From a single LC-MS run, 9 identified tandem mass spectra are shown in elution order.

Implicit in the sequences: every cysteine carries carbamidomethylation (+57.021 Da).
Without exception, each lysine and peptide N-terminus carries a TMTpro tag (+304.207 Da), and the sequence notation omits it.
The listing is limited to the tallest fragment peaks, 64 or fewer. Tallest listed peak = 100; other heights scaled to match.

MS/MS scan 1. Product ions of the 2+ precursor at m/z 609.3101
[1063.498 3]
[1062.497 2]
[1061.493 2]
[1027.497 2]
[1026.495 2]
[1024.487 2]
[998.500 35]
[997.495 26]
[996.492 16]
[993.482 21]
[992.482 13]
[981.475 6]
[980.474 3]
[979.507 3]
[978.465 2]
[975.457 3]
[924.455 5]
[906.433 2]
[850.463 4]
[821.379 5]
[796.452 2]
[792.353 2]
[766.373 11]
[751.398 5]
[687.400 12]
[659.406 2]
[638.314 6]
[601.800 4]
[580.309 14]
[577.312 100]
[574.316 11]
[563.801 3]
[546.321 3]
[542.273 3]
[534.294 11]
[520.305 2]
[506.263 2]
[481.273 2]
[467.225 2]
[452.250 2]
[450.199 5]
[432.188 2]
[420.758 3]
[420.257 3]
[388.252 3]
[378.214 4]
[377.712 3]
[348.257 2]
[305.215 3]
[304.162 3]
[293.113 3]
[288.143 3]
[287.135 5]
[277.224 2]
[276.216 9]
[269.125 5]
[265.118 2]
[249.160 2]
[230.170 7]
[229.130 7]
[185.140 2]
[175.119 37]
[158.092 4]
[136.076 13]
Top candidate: M(ox)GELYER
Match probability: 99%
Not ruled out: -
Formula: C46[13C]7H85N11[15N]2O17S
Source protein: Neurofilament heavy polypeptide (Nefh, P16884)
Species: Rattus norvegicus
Identified fragments:
136.076: imm Y
158.092: y1-NH3
175.119: y1
287.135: y2-NH3
304.162: y2
305.215: cleaved tag
450.199: y3-NH3
452.250: b1
467.225: y3
481.273: a2
574.316: b3-CH4SO
577.312: parent-CH4SO^2
580.309: y4
638.314: b3
687.400: b4-CH4SO
751.398: b4
766.373: y6
850.463: b5-CH4SO
979.507: b6-CH4SO

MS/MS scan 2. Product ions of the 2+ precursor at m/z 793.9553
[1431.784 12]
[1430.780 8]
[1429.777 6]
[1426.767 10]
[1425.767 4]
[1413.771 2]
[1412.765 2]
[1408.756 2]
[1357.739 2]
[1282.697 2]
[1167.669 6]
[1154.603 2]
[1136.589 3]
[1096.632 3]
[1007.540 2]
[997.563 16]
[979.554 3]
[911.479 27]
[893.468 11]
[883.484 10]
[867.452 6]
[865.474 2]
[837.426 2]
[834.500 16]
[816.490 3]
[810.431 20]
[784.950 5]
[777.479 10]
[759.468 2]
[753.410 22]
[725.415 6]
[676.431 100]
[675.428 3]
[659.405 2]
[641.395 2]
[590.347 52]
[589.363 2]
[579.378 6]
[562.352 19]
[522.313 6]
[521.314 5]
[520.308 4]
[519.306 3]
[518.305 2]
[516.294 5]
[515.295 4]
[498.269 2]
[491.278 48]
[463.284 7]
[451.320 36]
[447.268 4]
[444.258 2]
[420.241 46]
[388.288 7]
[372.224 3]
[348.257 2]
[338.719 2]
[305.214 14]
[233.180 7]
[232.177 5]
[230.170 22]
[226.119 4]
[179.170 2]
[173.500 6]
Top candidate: DAVYGTPQK
Match probability: 99%
Not ruled out: -
Formula: C59[13C]14H117N13[15N]4O21
Source protein: Choline transporter-like protein (Slc44a2, A0A8I6G961)
Species: Rattus norvegicus
Identified fragments:
226.119: internal PQ
305.214: cleaved tag
420.241: b1
451.320: y1
463.284: a2
491.278: b2
562.352: a3
579.378: y2
590.347: b3
659.405: y3-NH3
676.431: y3
725.415: a4
753.410: b4
759.468: y4-H2O
777.479: y4
784.950: parent-H2O^2
810.431: b5
816.490: y5-H2O
834.500: y5
883.484: a6
893.468: b6-H2O
911.479: b6
979.554: y6-H2O
997.563: y6
1096.632: y7
1136.589: b8
1167.669: y8

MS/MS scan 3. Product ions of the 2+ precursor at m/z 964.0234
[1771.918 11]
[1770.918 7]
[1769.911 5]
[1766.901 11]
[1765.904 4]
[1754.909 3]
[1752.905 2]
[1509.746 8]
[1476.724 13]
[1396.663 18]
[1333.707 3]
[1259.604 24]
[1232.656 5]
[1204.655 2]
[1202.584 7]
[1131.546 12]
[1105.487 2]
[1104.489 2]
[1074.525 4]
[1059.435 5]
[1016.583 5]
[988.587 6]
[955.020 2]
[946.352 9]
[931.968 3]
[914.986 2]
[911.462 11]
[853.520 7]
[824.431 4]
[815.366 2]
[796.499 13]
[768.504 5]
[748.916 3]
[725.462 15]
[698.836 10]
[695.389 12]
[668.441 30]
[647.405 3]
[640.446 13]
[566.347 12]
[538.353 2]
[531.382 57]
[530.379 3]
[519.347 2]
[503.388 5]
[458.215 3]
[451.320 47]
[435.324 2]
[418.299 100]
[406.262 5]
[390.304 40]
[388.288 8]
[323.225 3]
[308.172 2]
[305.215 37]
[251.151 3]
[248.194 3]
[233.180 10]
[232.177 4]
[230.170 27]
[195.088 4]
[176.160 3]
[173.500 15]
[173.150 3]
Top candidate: IIHGAGYSEEDK
Match probability: 99%
Not ruled out: -
Formula: C73[13C]14H137N17[15N]4O27
Source protein: Guanine nucleotide-binding protein subunit alpha-11 (Gna11, Q9JID2)
Species: Rattus norvegicus
Identified fragments:
195.088: internal HG
251.151: internal IH
305.215: cleaved tag
308.172: internal IHG
390.304: a1
418.299: b1
451.320: y1
503.388: a2
531.382: b2
566.347: y2
640.446: a3
668.441: b3
695.389: y3
698.836: y10^2
725.462: b4
768.504: a5
796.499: b5
824.431: y4
853.520: b6
911.462: y5
955.020: parent-H2O^2
988.587: a7
1016.583: b7
1074.525: y6
1131.546: y7
1202.584: y8
1204.655: a9
1232.656: b9
1259.604: y9
1396.663: y10
1476.724: b11
1509.746: y11

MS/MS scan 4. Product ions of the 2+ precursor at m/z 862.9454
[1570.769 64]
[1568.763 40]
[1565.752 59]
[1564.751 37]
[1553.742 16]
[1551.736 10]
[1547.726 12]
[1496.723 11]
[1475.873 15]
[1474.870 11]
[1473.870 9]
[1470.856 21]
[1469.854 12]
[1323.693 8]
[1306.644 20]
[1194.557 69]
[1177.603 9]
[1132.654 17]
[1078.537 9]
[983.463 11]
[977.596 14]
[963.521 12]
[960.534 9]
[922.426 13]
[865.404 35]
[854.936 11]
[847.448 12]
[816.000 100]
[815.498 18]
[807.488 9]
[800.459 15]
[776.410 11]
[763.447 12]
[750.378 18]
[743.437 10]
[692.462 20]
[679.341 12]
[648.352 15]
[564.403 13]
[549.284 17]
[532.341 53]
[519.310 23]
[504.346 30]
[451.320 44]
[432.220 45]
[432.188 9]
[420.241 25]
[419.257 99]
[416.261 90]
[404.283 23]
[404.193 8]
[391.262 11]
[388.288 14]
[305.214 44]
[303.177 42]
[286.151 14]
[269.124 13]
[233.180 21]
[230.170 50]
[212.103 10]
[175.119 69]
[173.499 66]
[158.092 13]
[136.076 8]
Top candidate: DEVQALAFDEQR
Match probability: 99%
Not ruled out: -
Formula: C68[13C]7H118N18[15N]2O26
Source protein: Complement C1q tumor necrosis factor-related protein 4 (C1qtnf4, A6HN85)
Species: Rattus norvegicus
Identified fragments:
158.092: y1-NH3
175.119: y1
286.151: y2-NH3
303.177: y2
305.214: cleaved tag
420.241: b1
432.220: y3
549.284: b2
648.352: b3
776.410: b4
847.448: b5
960.534: b6

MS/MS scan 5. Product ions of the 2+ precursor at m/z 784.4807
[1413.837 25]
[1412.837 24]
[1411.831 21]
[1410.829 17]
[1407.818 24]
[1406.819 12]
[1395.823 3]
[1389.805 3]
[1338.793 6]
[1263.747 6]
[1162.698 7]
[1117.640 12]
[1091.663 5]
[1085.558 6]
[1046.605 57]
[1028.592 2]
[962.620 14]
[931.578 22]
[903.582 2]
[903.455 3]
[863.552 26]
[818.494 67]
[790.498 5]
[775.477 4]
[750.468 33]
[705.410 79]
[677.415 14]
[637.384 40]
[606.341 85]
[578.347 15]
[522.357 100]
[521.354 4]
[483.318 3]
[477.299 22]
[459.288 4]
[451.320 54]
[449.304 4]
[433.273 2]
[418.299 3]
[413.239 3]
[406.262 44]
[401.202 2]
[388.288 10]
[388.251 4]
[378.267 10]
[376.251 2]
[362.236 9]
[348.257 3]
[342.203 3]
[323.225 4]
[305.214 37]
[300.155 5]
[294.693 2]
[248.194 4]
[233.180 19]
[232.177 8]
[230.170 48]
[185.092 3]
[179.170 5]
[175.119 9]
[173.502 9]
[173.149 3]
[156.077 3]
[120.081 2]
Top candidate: TAEVLLDAK
Match probability: 99%
Not ruled out: -
Formula: C58[13C]14H124N12[15N]4O21
Identified fragments:
300.155: internal AEV
305.214: cleaved tag
342.203: internal EVL
378.267: a1
406.262: b1
413.239: internal AEVL
449.304: a2
451.320: y1
459.288: b2-H2O
477.299: b2
522.357: y2
578.347: a3
606.341: b3
637.384: y3
677.415: a4
705.410: b4
750.468: y4
775.477: parent-H2O^2
790.498: a5
818.494: b5
863.552: y5
903.582: a6
931.578: b6
962.620: y6
1028.592: b7-H2O
1046.605: b7
1091.663: y7
1117.640: b8
1162.698: y8

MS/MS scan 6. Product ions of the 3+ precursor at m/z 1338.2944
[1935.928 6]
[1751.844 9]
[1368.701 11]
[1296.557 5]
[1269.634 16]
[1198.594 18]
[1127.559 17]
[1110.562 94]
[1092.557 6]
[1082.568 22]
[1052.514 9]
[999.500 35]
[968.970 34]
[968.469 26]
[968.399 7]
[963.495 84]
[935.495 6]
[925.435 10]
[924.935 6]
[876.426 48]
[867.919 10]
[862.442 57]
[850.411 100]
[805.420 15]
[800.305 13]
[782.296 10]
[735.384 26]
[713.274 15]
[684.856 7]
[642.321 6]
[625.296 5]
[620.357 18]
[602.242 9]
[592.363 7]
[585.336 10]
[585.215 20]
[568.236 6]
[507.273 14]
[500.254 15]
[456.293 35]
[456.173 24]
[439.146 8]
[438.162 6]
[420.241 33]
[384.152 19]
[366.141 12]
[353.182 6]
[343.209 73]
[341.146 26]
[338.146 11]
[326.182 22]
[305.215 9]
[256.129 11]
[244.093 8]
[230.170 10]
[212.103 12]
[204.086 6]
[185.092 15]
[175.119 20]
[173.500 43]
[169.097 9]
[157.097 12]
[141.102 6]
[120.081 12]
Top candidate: DSLDDLFPNEDEQSPAPSPGGGDVAAQHGGYEIPAR
Match probability: 99%
Not ruled out: -
Formula: C166[13C]7H259N45[15N]2O63
Source protein: Kinesin light chain (Klc2, A0A8I5Y868)
Species: Rattus norvegicus
Identified fragments:
120.081: imm F
141.102: internal PA-CO
157.097: internal SP-CO
169.097: internal PA
175.119: y1
185.092: internal SP
212.103: internal PN
244.093: internal NE
256.129: internal SPA
305.215: cleaved tag
326.182: y3-NH3
341.146: internal PNE
343.209: y3
353.182: internal SPAP
384.152: internal PGGGD
420.241: b1
456.173: internal PNED
456.293: y4
500.254: y9^2
507.273: b2
585.215: internal PNEDE
585.336: y5
592.363: a3
620.357: b3
684.856: y13^2
713.274: internal PNEDEQ
735.384: b4
805.420: y7
850.411: b5
862.442: y8
867.919: y18-NH3^2
876.426: y18^2
935.495: a6
963.495: b6
968.469: y20^2
968.970: y20^2 13C
999.500: y9
1052.514: y22^2
1082.568: a7
1092.557: b7-H2O
1110.562: b7
1127.559: y10
1198.594: y11
1269.634: y12
1368.701: y13
1751.844: y18
1935.928: y20

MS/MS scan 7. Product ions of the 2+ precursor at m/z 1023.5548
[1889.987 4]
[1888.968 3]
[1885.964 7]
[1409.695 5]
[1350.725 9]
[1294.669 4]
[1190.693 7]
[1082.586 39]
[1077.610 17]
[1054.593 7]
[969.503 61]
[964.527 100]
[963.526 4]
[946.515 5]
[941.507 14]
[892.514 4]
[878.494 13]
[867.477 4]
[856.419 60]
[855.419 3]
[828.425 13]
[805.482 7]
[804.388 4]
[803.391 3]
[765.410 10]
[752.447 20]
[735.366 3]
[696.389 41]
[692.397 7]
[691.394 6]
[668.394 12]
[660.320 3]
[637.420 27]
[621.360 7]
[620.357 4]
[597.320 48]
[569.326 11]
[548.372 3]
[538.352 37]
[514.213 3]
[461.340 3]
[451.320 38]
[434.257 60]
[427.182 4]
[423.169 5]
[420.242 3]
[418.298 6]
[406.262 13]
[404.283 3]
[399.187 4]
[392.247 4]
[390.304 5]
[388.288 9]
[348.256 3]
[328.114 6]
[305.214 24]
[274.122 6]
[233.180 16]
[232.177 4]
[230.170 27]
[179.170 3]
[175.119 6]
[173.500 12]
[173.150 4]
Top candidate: EYVCLLPDDVSK
Match probability: 99%
Not ruled out: -
Formula: C79[13C]14H150N16[15N]4O28S
Identified fragments:
274.122: internal CL
305.214: cleaved tag
328.114: internal PDD
406.262: a1
423.169: internal YVC
427.182: internal PDDV
434.257: b1
451.320: y1
514.213: internal PDDVS
538.352: y2
569.326: a2
597.320: b2
637.420: y3
668.394: a3
696.389: b3
752.447: y4
828.425: a4
856.419: b4
867.477: y5
941.507: a5
946.515: y6-H2O
964.527: y6
969.503: b5
1054.593: a6
1077.610: y7
1082.586: b6
1190.693: y8
1294.669: b8
1350.725: y9
1409.695: b9

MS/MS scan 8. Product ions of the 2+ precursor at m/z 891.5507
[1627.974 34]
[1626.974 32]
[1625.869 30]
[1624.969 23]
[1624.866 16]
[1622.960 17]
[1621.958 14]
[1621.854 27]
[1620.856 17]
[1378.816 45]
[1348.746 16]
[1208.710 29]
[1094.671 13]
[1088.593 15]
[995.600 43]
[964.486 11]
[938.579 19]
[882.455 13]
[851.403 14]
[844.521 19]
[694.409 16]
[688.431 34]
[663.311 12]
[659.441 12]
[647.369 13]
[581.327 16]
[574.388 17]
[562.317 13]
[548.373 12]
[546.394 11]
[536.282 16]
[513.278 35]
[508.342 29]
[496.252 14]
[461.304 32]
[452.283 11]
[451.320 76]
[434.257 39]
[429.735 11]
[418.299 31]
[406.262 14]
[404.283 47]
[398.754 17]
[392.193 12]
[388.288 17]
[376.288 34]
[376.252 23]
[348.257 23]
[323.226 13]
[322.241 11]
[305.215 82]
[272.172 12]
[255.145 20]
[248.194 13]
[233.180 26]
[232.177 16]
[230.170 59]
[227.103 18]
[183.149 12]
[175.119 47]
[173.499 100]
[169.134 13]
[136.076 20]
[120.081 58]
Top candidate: VGINVGPVVAGVIGAR
Match probability: 90%
Not ruled out: -
Formula: C74[13C]7H141N21[15N]2O21
Source protein: Adenylate cyclase type 1 (Adcy1, A0ABK0LB28)
Species: Rattus norvegicus
Identified fragments:
175.119: y1
305.215: cleaved tag
376.288: a1
404.283: b1
461.304: b2
546.394: a3
574.388: b3
688.431: b4
844.521: b6
938.579: y10
995.600: y11
1094.671: y12
1208.710: y13
1378.816: y15

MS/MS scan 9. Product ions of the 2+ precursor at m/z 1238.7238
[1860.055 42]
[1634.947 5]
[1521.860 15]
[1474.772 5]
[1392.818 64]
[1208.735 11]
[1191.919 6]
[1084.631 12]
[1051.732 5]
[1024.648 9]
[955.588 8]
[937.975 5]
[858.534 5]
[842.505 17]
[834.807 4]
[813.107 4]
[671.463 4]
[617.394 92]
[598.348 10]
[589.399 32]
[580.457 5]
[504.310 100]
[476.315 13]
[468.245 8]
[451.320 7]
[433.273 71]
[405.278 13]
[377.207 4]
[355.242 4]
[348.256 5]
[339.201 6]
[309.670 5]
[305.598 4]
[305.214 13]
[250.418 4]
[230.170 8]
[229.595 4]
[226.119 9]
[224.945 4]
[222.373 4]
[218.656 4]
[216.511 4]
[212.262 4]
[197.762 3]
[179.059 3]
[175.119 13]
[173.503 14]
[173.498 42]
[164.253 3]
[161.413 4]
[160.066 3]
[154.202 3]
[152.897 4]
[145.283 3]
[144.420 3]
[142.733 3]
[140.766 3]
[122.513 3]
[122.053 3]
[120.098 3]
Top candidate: QALPQLEPSPSPSALLALLAR
Match probability: 90%
Not ruled out: -
Formula: C106[13C]7H191N27[15N]2O32
Source protein: Calmodulin regulated spectrin-associated protein family, member 3 (Camsap3, A0A8I6AHT4)
Species: Rattus norvegicus
Identified fragments:
175.119: y1
226.119: internal PQ
305.214: cleaved tag
339.201: internal LPQ
405.278: a1
433.273: b1
468.245: internal PQLE
476.315: a2
504.310: b2
589.399: a3
617.394: b3
842.505: b5
955.588: b6
1024.648: y10
1084.631: b7
1208.735: y12
1392.818: y14
1521.860: y15
1634.947: y16
1860.055: y18

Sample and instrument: Species: Rattus norvegicus. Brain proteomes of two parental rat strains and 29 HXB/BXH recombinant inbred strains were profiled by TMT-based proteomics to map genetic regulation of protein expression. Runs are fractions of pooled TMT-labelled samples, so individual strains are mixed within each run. Experimental condition: material: whole brain. Protease used: trypsin. Data were collected with HCD fragmentation on Orbitrap Fusion.